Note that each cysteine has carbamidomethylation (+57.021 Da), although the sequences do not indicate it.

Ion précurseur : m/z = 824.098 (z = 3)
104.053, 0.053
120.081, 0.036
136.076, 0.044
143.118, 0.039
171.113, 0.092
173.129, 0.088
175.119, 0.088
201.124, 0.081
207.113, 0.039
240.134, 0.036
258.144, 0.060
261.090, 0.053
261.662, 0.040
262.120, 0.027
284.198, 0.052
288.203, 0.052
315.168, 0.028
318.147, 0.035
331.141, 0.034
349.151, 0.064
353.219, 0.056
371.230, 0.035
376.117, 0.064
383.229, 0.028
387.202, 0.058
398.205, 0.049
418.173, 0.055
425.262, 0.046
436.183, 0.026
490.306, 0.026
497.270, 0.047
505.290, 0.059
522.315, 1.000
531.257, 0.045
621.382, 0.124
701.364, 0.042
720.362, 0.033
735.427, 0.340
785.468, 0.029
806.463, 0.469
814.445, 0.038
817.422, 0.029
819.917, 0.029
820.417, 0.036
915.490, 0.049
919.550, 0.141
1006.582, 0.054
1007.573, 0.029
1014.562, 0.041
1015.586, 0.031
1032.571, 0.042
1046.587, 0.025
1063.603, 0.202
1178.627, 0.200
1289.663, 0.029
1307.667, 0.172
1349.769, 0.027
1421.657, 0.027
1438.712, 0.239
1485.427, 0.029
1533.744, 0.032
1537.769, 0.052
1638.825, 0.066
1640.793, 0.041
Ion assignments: 175.119: y1 +R; 288.203: y2 +L; 425.262: y3 +H; 522.315: y4 +P; 261.662: y4 2+; 621.382: y5 +V; 735.427: y6 +N; 806.463: y7 +A; 919.550: y8 +L; 1006.582: y9 +S; 1063.603: y10 +G; 1178.627: y11 +N(+0.98); 1307.667: y12 +E; 1438.712: y13 +M; 1537.769: y14 +V; 1638.825: y15 +T; 819.917: y15 2+; 171.113: b2 +LG; 284.198: b3 +L; 371.230: b4 +S; 1032.571: b10; 505.290: y4-NH3; 1289.663: y12-H2O; 353.219: b4-H2O; 701.364: b7-H2O; 814.445: b8-H2O; 915.490: b9-H2O; 1014.562: b10-H2O; 143.118: a2; 173.129: int. LS-CO; 201.124: int. LS; 240.134: int. GLS-H2O; 258.144: int. GLS; 261.090: int. ME; 262.120: int. FN; 315.168: int. NSI; 331.141: int. SFN-H2O; 349.151: int. SFN; 376.117: int. MEN(+0.98); 436.183: int. SFNS; 104.053: imm M; 120.081: imm F; 820.417: y15 2+ isotope
Proposed peptide: LGLSFNSITVMEN(+0.98)GSLANVPHLR
How sure: 99%
PTMs: deamidation on N13; Calculated mass: 2469.2686 Da; Backbone bonds with an ion: 18 of 22; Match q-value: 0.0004; Protein: Decorin (Dcn, P28654); Residues: 245-267; Observed mass: 2469.272 Da; Order taken from the database: L1-G2, F5-I8

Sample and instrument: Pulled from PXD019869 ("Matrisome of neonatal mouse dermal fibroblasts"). Organism of origin: Mus musculus. Conditions of this sample: material: extracellular matrix deposited by neonatal dermal fibroblasts; genotype: wild type; extract: decellularized matrix, urea solubilized, deglycosylated, Lys-C/trypsin digest. Cleaved with trypsin. The mass spectrometer used for acquisition was LTQ Orbitrap Velos.